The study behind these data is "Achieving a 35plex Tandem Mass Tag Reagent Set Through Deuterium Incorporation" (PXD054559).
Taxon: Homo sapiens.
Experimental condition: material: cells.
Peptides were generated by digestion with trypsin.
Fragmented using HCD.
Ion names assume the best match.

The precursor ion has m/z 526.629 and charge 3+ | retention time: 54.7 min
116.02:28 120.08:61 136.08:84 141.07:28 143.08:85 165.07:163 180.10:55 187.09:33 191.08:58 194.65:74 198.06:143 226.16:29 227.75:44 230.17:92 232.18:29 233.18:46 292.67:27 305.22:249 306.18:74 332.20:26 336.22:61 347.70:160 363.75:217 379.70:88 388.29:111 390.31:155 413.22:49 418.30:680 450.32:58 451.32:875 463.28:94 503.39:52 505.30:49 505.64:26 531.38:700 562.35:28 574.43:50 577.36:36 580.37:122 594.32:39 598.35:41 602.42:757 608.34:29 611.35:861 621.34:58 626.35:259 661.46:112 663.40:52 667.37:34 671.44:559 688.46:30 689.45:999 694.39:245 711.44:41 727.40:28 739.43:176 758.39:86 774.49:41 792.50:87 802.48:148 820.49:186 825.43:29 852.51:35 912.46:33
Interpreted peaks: 451.32 y1 +K(+304.21), 226.16 y1++, 611.35 y2 +C(+57.02), 306.18 y2++, 758.39 y3 +M(+15.99), 379.70 y3++, 418.30 b1 +(+304.21)-L, 531.38 b2 +L, 602.42 b3 +A, 689.45 b4 +S, 820.49 b5 +M, 594.32 y2-NH3, 694.39 y3-CH4SO, 347.70 y3-CH4SO++, 825.43 y4-CH4SO, 912.46 y5-CH4SO, 671.44 b4-H2O, 802.48 b5-H2O, 390.31 a1, 503.39 a2, 574.43 a3, 661.46 a4, 792.50 a5, 505.30 precursor-CH4SO+++, 305.22 intact tag
Top candidate: (+304.21)-LLASMM(+15.99)C(+57.02)K(+304.21)
Assignment confidence: almost certain
Theoretical neutral mass: 1576.8636 Da
Matched intensity: 73%
Source protein: Phosphoribosyl pyrophosphate synthase-associated protein 2 (PRPSAP2, O60256)
Position in protein: 129-136
Organism: Homo sapiens
Measured neutral mass: 1576.865 Da
Residues whose order the peaks leave open: none